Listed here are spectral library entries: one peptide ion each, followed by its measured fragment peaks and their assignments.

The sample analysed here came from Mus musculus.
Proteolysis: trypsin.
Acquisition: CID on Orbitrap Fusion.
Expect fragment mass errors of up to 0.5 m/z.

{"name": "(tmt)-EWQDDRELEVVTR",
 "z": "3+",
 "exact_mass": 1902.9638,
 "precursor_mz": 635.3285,
 "mz": [230.41, 359.21, 374.39, 376.37, 431.43, 432.14, 474.42, 475.34, 476.84, 492.76, 501.65, 513.27, 529.75, 530.40, 545.31, 550.15, 551.04, 559.11, 571.27, 581.07, 593.56, 594.96, 603.13, 608.44, 614.57, 617.27, 619.21, 620.86, 624.29, 626.58, 629.68, 647.40, 659.09, 667.56, 668.21, 673.31, 697.04, 716.27, 732.58, 765.92, 772.18, 773.53, 774.63, 787.22, 788.34, 789.52, 815.04, 815.94, 822.68, 839.01, 843.21, 844.22, 845.38, 856.47, 857.21, 865.66, 870.84, 873.53, 874.52, 903.33, 904.48],
 "y": [1, 2, 1, 2, 2, 1, 5, 1, 1, 1, 22, 2, 2, 2, 1, 3, 1, 100, 3, 2, 2, 1, 5, 1, 7, 1, 1, 8, 1, 6, 4, 1, 4, 1, 2, 1, 10, 14, 2, 11, 1, 4, 1, 1, 37, 19, 4, 1, 2, 1, 1, 1, 2, 1, 1, 5, 1, 5, 7, 4, 2],
 "assignment": ["", "b1", "", "", "", "", "y4", "y4+i", "", "", "y8²⁺", "", "", "b6²⁺", "", "", "", "y9²⁺", "", "", "", "", "y5", "", "", "", "", "", "", "", "", "", "", "", "", "", "", "y6", "", "", "", "y12²⁺", "", "", "b4", "b4+i", "b11²⁺", "", "", "", "", "", "y7", "", "", "b12²⁺", "", "", "", "b5", "b5+i"]}
Conf.: 99%

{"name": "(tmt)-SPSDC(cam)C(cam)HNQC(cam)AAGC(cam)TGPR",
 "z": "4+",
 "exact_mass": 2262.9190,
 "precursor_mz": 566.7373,
 "mz": [329.28, 357.32, 359.95, 430.42, 462.47, 471.12, 477.26, 480.15, 483.73, 485.93, 486.75, 492.77, 500.74, 503.14, 504.97, 507.12, 510.02, 510.84, 511.54, 513.20, 516.31, 517.09, 518.70, 522.44, 524.35, 526.00, 528.27, 530.40, 531.19, 533.64, 534.54, 535.49, 536.90, 538.08, 539.31, 540.06, 544.55, 545.39, 546.27, 547.08, 548.88, 550.89, 551.98, 553.31, 554.43, 555.39, 556.95, 558.00, 559.39, 560.80, 590.31, 612.56, 615.94, 646.35, 647.34, 648.29, 649.30, 718.32, 719.39, 738.45, 773.89, 774.80, 809.16, 809.95],
 "y": [9, 3, 3, 11, 3, 4, 6, 7, 6, 9, 9, 13, 3, 4, 3, 6, 9, 6, 6, 5, 23, 7, 3, 3, 3, 3, 9, 6, 11, 6, 12, 9, 21, 6, 5, 71, 7, 5, 4, 5, 100, 3, 8, 6, 8, 6, 16, 63, 15, 4, 7, 6, 3, 4, 27, 6, 4, 19, 9, 4, 11, 7, 5, 7],
 "assignment": ["y3", "", "", "y4", "", "", "", "", "", "", "", "", "", "", "", "", "", "", "", "", "", "", "", "", "", "", "", "", "", "", "", "", "", "", "", "", "", "", "", "", "", "", "", "", "", "", "", "", "", "", "y5", "", "", "", "y6", "y6+i", "", "y7", "y7+i", "", "b11²⁺", "", "", ""]}
Conf.: 99%